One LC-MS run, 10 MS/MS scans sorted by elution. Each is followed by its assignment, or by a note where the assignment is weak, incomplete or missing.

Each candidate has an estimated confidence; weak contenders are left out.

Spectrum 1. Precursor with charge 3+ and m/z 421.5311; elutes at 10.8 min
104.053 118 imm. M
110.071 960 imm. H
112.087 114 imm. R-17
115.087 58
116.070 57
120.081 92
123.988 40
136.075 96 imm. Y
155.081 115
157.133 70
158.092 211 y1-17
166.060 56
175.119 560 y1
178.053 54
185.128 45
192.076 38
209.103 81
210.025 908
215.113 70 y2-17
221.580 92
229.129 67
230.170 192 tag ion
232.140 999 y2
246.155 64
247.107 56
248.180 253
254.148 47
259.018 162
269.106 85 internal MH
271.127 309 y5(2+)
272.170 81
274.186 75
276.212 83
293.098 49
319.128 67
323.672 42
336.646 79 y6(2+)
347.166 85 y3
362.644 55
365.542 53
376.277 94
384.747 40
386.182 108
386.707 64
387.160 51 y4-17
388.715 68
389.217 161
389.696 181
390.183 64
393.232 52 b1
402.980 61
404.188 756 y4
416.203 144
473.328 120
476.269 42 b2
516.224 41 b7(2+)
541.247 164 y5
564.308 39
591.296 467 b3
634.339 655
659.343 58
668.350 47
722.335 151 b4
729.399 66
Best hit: [TMT6plex]-YT[Dehydrated]DMHGDGR (prob. 0.65); [TMT6plex]-YTD[Dehydrated]MHGDGR (prob. 0.25)
Too few site-determining ions to place the modification firmly.

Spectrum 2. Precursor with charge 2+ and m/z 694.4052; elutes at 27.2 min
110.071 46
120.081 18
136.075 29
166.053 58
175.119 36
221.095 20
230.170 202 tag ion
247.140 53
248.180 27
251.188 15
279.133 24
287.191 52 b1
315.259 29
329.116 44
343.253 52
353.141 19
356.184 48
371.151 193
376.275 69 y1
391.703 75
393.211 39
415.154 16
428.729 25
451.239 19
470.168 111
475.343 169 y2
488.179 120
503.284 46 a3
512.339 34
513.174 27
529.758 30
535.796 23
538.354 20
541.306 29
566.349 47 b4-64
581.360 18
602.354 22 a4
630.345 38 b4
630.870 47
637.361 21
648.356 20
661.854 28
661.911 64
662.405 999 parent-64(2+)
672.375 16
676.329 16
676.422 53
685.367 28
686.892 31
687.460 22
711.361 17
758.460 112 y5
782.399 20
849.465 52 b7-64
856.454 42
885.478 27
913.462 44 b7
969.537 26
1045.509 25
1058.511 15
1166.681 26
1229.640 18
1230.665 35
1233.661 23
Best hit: [TMT6plex]-GPM[Oxidation]VPADVK[TMT6plex] (prob. 0.50); other (prob. 0.50)

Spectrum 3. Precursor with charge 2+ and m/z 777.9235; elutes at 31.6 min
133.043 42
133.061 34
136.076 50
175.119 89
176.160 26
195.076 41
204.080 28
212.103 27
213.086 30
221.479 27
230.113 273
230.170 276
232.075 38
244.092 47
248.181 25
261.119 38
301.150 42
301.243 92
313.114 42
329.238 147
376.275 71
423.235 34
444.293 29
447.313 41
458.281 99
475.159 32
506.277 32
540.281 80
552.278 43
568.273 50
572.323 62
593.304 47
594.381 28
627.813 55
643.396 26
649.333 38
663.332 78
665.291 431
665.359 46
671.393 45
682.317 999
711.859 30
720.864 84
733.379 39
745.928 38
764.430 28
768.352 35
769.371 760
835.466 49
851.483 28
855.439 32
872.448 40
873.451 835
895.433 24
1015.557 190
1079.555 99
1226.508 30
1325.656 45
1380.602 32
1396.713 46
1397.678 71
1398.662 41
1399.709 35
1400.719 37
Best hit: no reliable match

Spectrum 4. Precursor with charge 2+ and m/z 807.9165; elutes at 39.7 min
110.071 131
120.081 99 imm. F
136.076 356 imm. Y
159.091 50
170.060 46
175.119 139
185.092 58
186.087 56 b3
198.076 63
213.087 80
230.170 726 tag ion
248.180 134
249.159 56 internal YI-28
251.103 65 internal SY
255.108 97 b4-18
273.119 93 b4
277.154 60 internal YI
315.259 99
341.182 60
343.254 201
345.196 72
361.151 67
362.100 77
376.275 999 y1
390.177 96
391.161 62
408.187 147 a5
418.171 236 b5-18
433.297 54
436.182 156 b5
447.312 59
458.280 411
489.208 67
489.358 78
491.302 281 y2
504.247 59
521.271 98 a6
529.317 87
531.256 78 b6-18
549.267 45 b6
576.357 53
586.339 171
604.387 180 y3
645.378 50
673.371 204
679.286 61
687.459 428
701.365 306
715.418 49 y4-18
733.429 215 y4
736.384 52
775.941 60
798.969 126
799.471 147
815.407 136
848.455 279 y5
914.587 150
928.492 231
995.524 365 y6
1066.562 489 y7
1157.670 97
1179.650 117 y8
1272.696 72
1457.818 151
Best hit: AGGSYIAFDEIDK[TMT6plex] (prob. 0.99)

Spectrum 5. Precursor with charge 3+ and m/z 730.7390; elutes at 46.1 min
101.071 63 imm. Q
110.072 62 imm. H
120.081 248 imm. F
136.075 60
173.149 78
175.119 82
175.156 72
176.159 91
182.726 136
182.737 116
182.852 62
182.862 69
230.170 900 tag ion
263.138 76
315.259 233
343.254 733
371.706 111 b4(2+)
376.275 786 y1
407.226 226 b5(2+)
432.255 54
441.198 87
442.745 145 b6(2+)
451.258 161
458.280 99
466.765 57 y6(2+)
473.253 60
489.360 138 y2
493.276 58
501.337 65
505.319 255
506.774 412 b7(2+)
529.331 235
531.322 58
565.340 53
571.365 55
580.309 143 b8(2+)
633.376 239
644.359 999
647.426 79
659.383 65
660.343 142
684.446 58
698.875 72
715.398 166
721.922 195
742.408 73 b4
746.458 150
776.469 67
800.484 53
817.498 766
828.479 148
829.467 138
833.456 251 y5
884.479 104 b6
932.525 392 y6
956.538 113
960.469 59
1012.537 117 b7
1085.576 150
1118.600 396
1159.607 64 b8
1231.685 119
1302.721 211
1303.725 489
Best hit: [TMT6plex]-HFLDAAQFVVNN[Deamidated]DLK[TMT6plex] (prob. 0.50); [TMT6plex]-HFLDAAQFVVN[Deamidated]NDLK[TMT6plex] (prob. 0.45)
Too few site-determining ions to place the modification firmly.

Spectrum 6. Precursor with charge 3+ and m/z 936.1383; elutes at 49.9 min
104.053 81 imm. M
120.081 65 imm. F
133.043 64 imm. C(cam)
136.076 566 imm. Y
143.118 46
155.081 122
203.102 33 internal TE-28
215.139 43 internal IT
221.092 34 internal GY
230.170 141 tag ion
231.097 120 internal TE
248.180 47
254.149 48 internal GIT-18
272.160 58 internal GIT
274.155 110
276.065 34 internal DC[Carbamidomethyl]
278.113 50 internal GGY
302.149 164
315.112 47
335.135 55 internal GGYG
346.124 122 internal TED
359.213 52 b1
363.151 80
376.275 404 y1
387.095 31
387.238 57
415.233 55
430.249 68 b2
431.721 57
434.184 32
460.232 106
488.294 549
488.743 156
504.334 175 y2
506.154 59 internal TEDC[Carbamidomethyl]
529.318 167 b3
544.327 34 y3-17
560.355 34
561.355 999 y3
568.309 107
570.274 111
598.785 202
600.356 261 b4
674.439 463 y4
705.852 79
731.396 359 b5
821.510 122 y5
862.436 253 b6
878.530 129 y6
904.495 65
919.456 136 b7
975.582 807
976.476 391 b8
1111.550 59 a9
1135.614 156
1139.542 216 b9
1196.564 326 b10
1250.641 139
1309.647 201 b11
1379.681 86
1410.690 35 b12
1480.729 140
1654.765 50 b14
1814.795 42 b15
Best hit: [TMT6plex]-EAVAMMGGYGITEDC[Carbamidomethyl]P[Oxidation]GFLGQK[TMT6plex] as its M+1 isotope (prob. 0.90)

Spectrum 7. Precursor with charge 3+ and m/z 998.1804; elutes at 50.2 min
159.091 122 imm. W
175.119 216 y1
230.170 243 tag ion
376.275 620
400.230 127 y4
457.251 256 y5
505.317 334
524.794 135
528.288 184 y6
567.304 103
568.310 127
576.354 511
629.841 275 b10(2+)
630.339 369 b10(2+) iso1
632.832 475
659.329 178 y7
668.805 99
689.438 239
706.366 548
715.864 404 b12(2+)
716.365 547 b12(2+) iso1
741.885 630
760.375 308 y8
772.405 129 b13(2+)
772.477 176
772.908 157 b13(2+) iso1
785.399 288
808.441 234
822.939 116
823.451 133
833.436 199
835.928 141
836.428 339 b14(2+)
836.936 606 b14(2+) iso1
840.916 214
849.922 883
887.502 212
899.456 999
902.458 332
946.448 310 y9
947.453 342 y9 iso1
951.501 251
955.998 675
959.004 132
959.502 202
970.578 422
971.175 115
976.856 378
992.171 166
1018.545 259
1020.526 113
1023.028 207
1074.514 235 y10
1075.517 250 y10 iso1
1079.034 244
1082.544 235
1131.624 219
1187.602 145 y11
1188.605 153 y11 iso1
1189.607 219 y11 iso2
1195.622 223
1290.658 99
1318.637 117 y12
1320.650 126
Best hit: [TMT6plex]-RPIAAFGNSDGDLQMLQWTMAGPGAR as its M+3 isotope (prob. 0.80); [TMT6plex]-RPIAAFGNSDGDLQ[Deamidated]MLQWTMAGPGAR as its M+2 isotope (prob. 0.15)
The 1 Da shift has two readings: isotope or deamidation.

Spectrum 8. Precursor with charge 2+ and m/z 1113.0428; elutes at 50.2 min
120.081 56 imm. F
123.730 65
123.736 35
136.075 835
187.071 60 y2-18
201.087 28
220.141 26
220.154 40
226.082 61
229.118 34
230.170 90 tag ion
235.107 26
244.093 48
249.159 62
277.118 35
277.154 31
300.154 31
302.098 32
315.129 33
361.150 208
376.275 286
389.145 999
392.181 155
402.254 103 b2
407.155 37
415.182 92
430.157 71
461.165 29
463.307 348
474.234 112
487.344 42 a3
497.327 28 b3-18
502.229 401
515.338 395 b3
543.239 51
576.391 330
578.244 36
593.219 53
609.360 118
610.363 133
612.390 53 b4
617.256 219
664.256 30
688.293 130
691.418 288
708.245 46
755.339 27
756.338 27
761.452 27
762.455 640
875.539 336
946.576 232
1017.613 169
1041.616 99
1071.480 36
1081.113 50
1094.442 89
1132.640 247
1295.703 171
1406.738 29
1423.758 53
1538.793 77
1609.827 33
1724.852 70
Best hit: [TMT6plex]-ATLPPPGGSFDSLDSFEAEG as its M+2 isotope (prob. 0.55); other (prob. 0.45)

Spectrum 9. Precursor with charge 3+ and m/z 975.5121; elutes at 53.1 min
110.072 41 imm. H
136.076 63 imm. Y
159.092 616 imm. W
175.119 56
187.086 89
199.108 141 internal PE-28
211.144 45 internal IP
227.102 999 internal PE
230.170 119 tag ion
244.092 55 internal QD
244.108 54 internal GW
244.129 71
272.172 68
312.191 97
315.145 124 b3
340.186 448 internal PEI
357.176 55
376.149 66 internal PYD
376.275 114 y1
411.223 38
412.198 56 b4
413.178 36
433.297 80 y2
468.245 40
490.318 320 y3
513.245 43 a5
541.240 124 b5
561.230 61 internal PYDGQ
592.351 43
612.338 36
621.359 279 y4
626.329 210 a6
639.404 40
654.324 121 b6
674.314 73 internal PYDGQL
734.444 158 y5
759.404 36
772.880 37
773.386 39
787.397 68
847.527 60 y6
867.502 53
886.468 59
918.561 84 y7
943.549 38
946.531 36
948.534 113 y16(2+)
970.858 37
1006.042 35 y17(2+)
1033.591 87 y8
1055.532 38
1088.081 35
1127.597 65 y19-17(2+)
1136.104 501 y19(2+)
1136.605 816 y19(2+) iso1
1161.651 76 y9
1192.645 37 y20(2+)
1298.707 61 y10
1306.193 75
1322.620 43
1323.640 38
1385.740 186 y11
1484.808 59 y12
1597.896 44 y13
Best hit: AGWPEIPYDGQLLVSHQDALLMGGK[TMT6plex] (prob. 0.99)

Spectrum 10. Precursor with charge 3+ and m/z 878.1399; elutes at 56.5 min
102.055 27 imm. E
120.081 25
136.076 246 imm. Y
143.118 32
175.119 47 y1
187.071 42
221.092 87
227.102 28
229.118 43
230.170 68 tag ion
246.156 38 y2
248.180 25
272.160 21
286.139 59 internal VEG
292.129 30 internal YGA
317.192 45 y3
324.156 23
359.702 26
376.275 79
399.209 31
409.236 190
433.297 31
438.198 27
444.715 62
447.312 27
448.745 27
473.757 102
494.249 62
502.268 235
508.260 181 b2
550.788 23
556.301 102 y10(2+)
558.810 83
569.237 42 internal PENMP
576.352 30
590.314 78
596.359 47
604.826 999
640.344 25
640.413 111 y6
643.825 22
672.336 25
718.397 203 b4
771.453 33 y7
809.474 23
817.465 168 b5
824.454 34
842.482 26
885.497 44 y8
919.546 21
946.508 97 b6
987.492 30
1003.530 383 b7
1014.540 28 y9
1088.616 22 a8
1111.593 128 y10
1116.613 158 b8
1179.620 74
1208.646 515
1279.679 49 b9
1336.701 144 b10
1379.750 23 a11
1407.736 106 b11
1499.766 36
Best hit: [TMT6plex]-YDPLVEGIYGAP[Oxidation]PENMPLLAAR as its M+1 isotope (prob. 0.90)

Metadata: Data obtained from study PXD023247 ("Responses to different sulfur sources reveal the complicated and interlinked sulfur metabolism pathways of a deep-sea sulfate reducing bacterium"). The sample was sourced from Oceanidesulfovibrio marinus. Sample details: run type: fraction series; strain: CS1; material: cells. Enzyme: trypsin. The mass spectrometer used was Q Exactive Plus, with HCD as the fragmentation method.